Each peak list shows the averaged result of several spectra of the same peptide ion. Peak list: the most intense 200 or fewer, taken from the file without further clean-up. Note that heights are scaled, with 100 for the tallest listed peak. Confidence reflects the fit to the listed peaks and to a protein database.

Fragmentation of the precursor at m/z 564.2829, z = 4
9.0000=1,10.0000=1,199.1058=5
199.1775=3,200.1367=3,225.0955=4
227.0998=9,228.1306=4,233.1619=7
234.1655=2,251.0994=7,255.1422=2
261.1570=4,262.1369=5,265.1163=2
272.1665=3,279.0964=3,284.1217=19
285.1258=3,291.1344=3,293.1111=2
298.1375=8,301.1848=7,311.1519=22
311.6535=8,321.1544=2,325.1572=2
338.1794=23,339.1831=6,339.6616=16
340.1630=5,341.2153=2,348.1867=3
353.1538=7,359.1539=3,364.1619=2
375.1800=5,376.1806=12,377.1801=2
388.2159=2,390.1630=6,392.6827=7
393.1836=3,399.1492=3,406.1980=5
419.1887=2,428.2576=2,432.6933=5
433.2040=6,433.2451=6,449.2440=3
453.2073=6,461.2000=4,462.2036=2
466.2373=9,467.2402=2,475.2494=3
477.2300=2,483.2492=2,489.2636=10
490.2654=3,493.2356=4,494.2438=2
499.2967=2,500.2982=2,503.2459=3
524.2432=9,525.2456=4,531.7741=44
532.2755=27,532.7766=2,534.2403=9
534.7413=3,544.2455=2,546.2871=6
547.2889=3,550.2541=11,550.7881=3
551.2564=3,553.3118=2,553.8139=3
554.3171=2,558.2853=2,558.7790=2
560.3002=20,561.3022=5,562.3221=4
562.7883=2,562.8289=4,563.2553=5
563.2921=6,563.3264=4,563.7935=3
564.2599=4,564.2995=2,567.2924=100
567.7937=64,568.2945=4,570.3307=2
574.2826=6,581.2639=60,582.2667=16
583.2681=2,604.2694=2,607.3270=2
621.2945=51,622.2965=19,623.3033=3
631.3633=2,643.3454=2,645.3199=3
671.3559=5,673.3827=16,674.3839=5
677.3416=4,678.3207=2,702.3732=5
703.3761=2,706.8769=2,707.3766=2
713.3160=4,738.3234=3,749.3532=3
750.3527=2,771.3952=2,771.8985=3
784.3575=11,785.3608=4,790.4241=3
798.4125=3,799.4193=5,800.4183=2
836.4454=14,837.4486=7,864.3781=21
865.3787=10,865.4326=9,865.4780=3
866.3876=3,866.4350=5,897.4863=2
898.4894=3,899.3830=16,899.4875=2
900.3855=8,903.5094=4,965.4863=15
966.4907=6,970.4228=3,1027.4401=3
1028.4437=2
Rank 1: YKSEGHATIILAGAEYGSGSSR (90%)
Monoisotopic mass: 2253.1026 Da; Explained intensity: 5%; Backbone bonds with an ion: 9 of 21; Order not fixed by the main ion series: Y1-I10, G19-R22
Peak annotations: y4 406.1980 | y5 493.2356 | y5 M+1 494.2438 | y6 550.2541 | b10^2 550.7881 | y6 M+1 551.2564 | b11^2 607.3270 | b13^2 671.3559 | b14^2 706.8769 | b14^2 M+1 707.3766 | y7 713.3160 | b15^2 771.3952 | b15^2 M+1 771.8985 | y18-17^2 865.4326 | y10 970.4228

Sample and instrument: The sample was prepared from Zea mays. Precursor fragmentation: CID.